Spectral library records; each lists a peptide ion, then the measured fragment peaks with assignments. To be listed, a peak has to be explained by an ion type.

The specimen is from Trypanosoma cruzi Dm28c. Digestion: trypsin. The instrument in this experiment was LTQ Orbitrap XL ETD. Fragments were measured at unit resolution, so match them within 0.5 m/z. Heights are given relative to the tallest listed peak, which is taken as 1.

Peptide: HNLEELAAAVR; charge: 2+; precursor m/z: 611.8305
mass=175.20;height=0.04[y1] mass=235.18;height=0.13[b2-NH3] mass=252.07;height=0.42[b2] mass=345.28;height=0.06[y3] mass=347.26;height=0.46[b3-H2O] mass=365.35;height=0.14[b3 or y7++]
mass=416.23;height=0.25[y4] mass=417.17;height=0.04[y4 isotope] mass=477.26;height=0.14[b4-NH3] mass=487.37;height=0.41[y5] mass=488.32;height=0.13[y5 isotope] mass=494.33;height=0.15[b4]
mass=623.30;height=0.08[b5] mass=729.44;height=0.60[y7] mass=730.47;height=0.20[y7 isotope] mass=736.45;height=0.15[b6] mass=737.51;height=0.04[b6 isotope] mass=807.52;height=0.10[b7]
mass=840.56;height=0.08[y8-H2O] mass=858.48;height=0.87[y8] mass=859.51;height=0.30[y8 isotope] mass=878.50;height=0.06[b8] mass=879.43;height=0.04[b8 isotope] mass=949.50;height=0.06[b9]
mass=971.54;height=1.00[y9] mass=972.58;height=0.55[y9 isotope] mass=1048.66;height=0.04[b10] mass=1085.56;height=0.74[y10] mass=1086.55;height=0.44[y10 isotope]
Posterior probability: 0.99